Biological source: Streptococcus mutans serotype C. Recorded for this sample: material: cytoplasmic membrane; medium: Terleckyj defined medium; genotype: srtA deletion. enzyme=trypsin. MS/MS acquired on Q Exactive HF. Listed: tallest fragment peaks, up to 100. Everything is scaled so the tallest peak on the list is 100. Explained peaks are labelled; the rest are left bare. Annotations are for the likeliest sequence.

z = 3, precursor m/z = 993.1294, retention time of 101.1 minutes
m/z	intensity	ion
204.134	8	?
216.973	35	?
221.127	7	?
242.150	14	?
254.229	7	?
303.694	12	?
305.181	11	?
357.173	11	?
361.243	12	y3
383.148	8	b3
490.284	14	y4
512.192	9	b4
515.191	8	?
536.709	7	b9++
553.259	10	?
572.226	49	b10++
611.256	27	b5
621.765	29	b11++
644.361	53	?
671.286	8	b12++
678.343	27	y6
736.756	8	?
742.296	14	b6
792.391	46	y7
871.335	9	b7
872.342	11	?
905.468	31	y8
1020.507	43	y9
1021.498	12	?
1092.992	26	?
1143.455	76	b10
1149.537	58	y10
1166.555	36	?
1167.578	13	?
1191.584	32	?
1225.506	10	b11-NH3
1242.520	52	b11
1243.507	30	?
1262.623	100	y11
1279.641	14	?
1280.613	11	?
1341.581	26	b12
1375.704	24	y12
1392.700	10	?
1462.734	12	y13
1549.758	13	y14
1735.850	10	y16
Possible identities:
* MNHEVMESNAVVSSSIIEDINGMETIK (confidence 90%)
Elemental formula: C123H205N33O46S3 | Theoretical neutral mass: 2976.3879 Da | Precursor error: -7.2 ppm | Cleavages seen: 20 of 26 | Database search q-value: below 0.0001 | Protein match: Peptide cleavage/export ABC transporter (IGS65_006450, A0AAX1K0V4) | Residues: 376-402 | Measured neutral mass: 2976.366 Da | Stretches of unproven order: M1-H3, S8-N9, G22-M23, T25-K27